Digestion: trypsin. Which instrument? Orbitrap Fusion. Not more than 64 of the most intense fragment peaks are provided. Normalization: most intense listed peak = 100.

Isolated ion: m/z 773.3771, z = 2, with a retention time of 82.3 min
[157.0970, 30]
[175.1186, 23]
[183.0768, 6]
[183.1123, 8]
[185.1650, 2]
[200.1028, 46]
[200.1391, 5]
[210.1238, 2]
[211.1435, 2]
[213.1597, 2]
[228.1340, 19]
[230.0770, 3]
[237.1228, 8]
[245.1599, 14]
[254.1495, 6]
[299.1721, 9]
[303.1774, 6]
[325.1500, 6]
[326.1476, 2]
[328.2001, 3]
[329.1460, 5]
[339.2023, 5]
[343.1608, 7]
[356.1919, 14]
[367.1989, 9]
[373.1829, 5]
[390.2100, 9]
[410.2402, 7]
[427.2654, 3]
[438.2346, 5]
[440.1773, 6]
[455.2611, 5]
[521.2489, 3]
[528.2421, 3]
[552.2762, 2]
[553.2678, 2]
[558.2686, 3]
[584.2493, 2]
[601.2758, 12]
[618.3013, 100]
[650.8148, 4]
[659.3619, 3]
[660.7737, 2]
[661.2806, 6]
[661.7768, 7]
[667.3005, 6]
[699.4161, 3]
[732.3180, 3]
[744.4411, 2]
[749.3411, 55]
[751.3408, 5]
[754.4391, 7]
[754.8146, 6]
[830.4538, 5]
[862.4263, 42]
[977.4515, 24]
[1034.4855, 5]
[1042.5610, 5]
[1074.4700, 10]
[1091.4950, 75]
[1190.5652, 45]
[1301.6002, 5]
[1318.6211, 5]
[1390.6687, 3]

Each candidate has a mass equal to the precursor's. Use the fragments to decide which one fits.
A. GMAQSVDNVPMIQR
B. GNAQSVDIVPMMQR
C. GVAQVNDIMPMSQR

C, namely GVAQVNDIMPMSQR. b and y ions that find a matching peak: 2 for A, 2 for B and 15 for C.

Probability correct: 0.99
What each peak is:
| m/z | ion |
|---|---|
| 157.0970 | b2 |
| 175.1186 | y1 |
| 200.1028 | internal-AQ |
| 200.1391 | a3 |
| 210.1238 | b3-H2O |
| 228.1340 | b3 |
| 230.0770 | internal-ND |
| 299.1721 | internal-VAQ |
| 303.1774 | y2 |
| 328.2001 | a4 |
| 329.1460 | internal-VND |
| 343.1608 | internal-NDI |
| 356.1919 | b4 |
| 373.1829 | y3-NH3 |
| 390.2100 | y3 |
| 427.2654 | a5 |
| 438.2346 | b5-NH3 |
| 455.2611 | b5 |
| 521.2489 | y4 |
| 552.2762 | b6-NH3 |
| 601.2758 | y5-NH3 |
| 618.3013 | y5 |
| 650.8148 | y11-H2O(2+) |
| 667.3005 | b7-NH3 |
| 732.3180 | y6-NH3 |
| 749.3411 | y6 |
| 862.4263 | y7 |
| 977.4515 | y8 |
| 1074.4700 | y9-NH3 |
| 1091.4950 | y9 |
| 1190.5652 | y10 |
| 1301.6002 | y11-NH3 |
| 1318.6211 | y11 |